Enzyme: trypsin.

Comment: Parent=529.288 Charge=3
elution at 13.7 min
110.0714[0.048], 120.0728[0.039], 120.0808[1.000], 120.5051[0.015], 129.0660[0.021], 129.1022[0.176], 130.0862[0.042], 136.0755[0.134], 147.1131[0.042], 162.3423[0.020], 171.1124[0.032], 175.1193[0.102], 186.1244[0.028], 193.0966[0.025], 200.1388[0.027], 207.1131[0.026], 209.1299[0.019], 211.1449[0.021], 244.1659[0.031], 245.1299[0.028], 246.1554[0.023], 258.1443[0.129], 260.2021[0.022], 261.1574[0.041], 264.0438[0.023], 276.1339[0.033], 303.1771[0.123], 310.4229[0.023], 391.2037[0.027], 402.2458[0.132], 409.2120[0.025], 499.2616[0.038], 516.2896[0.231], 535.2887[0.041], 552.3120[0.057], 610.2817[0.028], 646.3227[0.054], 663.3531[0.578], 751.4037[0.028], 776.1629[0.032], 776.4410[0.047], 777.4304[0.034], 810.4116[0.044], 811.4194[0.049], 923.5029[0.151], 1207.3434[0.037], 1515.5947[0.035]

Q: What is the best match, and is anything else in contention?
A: KATSFQFLFNVGAR
Match confidence: 0.99

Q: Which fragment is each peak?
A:
m/z 175.1193: y1
m/z 246.1554: y2
m/z 303.1771: y3
m/z 402.2458: y4
m/z 516.2896: y5
m/z 776.4410: y7
m/z 200.1388: b2
m/z 535.2887: b5
m/z 663.3531: b6
m/z 810.4116: b7
m/z 923.5029: b8
m/z 499.2616: y5-NH3
m/z 646.3227: b6-NH3
m/z 129.0660: int(GA)
m/z 261.1574: int(FL)
m/z 276.1339: int(FQ)
m/z 120.0808: Imm-F

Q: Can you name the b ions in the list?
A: b2, b5, b6, b7 and b8.

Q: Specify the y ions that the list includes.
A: y1, y2, y3, y4, y5 and y7.

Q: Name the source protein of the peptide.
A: Outer membrane protein (EGW01_06945, A0A2A6SR89, Helicobacter pylori), residues 182 to 195 (other genes whose proteins hold it: 33).

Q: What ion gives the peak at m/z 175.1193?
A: Peak at m/z 175.1193, assigned y1: the last residue (R), charge 1+.